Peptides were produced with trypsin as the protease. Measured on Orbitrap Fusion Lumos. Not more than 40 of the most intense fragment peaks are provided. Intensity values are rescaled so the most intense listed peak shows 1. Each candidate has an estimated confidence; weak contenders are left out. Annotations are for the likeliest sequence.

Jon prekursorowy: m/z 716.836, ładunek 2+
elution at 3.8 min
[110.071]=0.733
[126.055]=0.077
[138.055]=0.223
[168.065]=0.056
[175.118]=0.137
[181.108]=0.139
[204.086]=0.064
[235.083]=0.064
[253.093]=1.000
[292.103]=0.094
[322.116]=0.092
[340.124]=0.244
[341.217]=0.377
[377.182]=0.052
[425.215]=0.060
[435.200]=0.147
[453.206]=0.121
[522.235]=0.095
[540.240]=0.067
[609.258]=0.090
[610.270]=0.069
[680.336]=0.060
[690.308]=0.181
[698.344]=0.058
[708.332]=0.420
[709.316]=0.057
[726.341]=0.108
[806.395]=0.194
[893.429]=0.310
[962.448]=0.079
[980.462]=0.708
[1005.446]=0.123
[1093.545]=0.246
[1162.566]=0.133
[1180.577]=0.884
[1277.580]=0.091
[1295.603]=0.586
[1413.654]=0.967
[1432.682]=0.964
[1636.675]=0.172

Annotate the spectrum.
ion	m/z
y1	175.118
y8	806.395
y9	893.429
y10	980.462
y11	1093.545
y12	1180.577
y13	1295.603
b2	253.093
b3	340.124
b4	453.206
b5	540.240
b7	726.341
y7-NH3	690.308
y10-H2O	962.448
y12-H2O	1162.566
b2-H2O	235.083
b3-H2O	322.116
b4-H2O	435.200
b6-H2O	609.258
a4	425.215
a7	698.344
imm(H)	110.071

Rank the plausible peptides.
1. HDSLSSVPSSSSSR 0.99

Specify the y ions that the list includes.
y1, y8, y9, y10, y11, y12 and y13.

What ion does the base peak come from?
The peak at m/z 253.093 is assigned to b2, which represents the first 2 residues (HD), charge 1+.

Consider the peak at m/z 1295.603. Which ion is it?
For m/z 1295.603, the assignment is y13: the last 13 residues (DSLSSVPSSSSSR), charge 1+.

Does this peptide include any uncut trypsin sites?
No missed cleavages.